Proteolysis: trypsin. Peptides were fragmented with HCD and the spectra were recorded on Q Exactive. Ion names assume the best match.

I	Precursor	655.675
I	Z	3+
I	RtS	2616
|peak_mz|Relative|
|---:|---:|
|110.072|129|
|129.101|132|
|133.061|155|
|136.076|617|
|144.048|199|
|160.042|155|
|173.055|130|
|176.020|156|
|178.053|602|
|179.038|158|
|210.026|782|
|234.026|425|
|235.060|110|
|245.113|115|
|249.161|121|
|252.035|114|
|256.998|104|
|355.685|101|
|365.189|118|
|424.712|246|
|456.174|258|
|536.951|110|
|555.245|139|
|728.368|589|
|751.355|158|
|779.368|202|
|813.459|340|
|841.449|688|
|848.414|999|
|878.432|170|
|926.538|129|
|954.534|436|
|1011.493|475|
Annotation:
m/z 751.355: y6
m/z 848.414: y7
m/z 424.712: y7²⁺
m/z 1011.493: y8
m/z 728.368: b7
m/z 841.449: b8
m/z 954.534: b9
m/z 129.101: y1-H2O
m/z 355.685: b7-H2O²⁺
m/z 813.459: a8
m/z 926.538: a9
m/z 456.174: int. PNDE
m/z 136.076: imm. Y
Rank 1: TSRPNTAILYPNDEVFK
Probability: 90%
Molecular formula: C88H137N23O28; Calculated monoisotopic mass: 1964.0003 Da; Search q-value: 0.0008; Order not shown by the fragments: T1-A7, N12-K17